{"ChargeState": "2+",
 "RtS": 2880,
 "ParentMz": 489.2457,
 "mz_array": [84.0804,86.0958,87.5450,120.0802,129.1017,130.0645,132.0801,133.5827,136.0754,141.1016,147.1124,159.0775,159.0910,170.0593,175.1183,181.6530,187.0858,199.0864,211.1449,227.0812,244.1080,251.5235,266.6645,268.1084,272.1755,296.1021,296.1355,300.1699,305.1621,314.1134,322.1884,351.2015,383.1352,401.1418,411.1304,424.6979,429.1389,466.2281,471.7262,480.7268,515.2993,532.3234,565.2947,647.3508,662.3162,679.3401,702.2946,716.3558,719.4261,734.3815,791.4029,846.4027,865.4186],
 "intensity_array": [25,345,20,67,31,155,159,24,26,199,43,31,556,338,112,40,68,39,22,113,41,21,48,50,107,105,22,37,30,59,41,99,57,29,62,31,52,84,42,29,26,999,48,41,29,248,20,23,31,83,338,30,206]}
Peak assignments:
86.0958  imm. L/I
120.0802  imm. F
159.0910  imm. W
175.1183  y1
211.1449  internal PL
244.1080  b2
266.6645  y4++
305.1621  y2-NH3
322.1884  y2
480.7268  precursor-NH3++
515.2993  y4-NH3
532.3234  y4
647.3508  y5
734.3815  y6
791.4029  y7
Candidate: WGSDPLFR
Assignment confidence: 99%
PTMs: none | Formula: C46H64N12O12 | Cleavages seen: 6 of 7 | Observed mass: 976.477 Da | Residues whose order the peaks leave open: P5-L6
Probable co-eluting peptide: IWNVDGFK/2 at m/z 489.76, with y1 147.1124, b2 300.1699, y3 351.2015, y4 466.2281, y5 565.2947, y6 679.3401, y7 865.4186

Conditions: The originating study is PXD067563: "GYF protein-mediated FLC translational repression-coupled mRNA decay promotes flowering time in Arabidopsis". The sample material stems from Arabidopsis thaliana. Sample details: material: seedlings; time: 1 week old; genotype: wild type; treatment: GFP-Trap pull-down; extract: GFP-Trap immunoprecipitate, on-bead digest. The digest was prepared with trypsin. Instrument: Orbitrap Eclipse; fragmentation: HCD.